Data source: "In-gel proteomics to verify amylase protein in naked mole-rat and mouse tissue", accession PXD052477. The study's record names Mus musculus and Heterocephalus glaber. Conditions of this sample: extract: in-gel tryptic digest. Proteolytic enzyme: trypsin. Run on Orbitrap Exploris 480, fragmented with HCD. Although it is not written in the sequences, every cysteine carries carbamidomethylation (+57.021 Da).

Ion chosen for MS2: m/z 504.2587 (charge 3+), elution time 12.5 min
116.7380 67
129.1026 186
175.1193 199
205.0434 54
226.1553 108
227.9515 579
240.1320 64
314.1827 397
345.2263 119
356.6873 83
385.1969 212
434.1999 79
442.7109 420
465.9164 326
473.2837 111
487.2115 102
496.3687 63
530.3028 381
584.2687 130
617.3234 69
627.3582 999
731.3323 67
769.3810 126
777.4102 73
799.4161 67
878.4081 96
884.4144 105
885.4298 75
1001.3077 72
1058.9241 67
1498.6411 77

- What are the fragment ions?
  y1 +R (175.1193), y3 +GL (345.2263), y4 +Q (473.2837), y5 +G (530.3028), y6 +P (627.3582), y6^2 (314.1827), y8 +GD (799.4161), y14^3 (465.9164), b6 (584.2687), b7^2 +K (356.6873), b8 +G (769.3810), b8^2 (385.1969), b9 +D (884.4144), b9^2 (442.7109), b9-NH3^2 (434.1999), internal-PK (226.1553)

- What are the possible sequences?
  - DGPKGEKGDPGQGLR | 99%